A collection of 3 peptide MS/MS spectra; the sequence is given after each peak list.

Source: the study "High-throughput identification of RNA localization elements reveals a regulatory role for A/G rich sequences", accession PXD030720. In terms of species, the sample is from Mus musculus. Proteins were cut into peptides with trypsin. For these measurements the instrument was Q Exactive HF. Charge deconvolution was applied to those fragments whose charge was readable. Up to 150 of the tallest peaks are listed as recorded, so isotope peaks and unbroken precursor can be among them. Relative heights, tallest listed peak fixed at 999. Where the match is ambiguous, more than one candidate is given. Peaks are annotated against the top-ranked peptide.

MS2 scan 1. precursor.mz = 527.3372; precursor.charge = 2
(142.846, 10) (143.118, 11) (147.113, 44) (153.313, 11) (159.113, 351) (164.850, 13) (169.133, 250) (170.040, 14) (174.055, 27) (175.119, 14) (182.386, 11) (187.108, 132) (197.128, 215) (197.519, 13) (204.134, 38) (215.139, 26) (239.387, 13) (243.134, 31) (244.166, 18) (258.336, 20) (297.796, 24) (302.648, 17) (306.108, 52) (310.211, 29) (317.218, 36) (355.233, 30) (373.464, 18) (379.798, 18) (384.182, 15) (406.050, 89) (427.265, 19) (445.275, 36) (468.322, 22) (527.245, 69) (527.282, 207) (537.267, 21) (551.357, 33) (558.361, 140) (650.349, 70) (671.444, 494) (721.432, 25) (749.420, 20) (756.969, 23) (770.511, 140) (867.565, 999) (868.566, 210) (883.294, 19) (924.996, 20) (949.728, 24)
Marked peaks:
147.113 → y1
159.113 → a2
169.133 → internal VP-CO
187.108 → b2
197.128 → internal VP
204.134 → y2
310.211 → internal PVL
317.218 → y3
355.233 → internal LLQ
427.265 → y4-H2O
445.275 → y4
551.357 → internal PVLLQ
558.361 → y5
671.444 → y6
770.511 → y7
867.565 → y8
868.566 → y8 13C
Interpretation: SVPVLLQLGK
Confidence: secure
Other possibilities: nothing close
PTMs: none
Theoretical neutral mass: 1052.6594 Da
Explained intensity: 76%
Bonds covered: 8 of 9

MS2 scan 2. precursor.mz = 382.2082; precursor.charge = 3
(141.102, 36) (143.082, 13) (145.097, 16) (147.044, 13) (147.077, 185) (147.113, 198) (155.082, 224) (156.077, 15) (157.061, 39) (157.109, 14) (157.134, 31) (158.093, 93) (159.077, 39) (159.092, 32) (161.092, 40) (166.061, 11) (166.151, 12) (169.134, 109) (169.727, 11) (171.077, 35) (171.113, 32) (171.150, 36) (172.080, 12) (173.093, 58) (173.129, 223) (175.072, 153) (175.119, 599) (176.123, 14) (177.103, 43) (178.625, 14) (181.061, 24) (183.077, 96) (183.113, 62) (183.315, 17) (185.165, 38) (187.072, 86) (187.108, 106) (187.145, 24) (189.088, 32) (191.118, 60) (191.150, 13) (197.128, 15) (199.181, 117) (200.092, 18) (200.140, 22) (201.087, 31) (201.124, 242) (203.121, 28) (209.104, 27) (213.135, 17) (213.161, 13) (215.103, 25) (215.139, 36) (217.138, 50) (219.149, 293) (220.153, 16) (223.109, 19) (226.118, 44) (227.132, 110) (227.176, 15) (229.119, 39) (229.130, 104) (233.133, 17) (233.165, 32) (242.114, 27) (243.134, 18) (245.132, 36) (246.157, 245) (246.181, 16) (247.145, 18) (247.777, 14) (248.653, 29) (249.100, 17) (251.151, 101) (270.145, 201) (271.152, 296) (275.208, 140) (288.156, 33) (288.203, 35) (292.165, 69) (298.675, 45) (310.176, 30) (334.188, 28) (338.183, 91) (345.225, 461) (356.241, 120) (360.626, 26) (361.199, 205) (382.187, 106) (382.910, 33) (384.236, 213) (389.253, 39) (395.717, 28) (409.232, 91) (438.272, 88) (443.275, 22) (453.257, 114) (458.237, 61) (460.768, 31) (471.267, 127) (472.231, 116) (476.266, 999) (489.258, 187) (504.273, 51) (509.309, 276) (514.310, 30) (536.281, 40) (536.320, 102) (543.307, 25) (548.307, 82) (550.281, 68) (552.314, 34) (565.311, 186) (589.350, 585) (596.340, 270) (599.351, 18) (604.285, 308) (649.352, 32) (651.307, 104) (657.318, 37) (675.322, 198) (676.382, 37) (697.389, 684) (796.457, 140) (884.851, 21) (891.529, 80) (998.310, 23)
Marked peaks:
147.113 → y1
173.093 → a2
183.077 → b2-H2O
201.087 → b2
275.208 → y2
298.675 → y5^2
438.272 → y3
509.309 → y4
596.340 → y5
697.389 → y6
796.457 → y7
Interpretation: EAFVTSAYKK picked at isotope +1
Confidence: secure
Other possibilities: nothing close
PTMs: none
Theoretical neutral mass: 1142.5972 Da
Explained intensity: 17%
Bonds covered: 8 of 9

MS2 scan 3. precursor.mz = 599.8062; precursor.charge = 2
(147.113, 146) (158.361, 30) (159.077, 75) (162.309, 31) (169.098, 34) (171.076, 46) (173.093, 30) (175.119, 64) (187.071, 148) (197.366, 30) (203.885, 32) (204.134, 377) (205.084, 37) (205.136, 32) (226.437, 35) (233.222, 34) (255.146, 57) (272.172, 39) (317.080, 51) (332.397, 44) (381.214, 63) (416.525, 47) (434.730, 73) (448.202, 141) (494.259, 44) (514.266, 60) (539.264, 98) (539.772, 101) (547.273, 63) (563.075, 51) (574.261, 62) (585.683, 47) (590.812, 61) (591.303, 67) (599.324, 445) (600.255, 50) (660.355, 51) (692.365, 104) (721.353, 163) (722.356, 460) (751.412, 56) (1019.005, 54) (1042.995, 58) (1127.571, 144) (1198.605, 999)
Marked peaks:
147.113 → y1
173.093 → b2
204.134 → y2
205.136 → y2 13C
434.730 → y8^2
448.202 → y4
539.264 → b6
547.273 → y5
660.355 → y6
751.412 → b8
1127.571 → y11
1198.605 → precursor
Interpretation: ATGTHALVEDGK
Confidence: secure
Other possibilities: nothing close
PTMs: none
Theoretical neutral mass: 1197.5990 Da
Explained intensity: 45%
Bonds covered: 8 of 11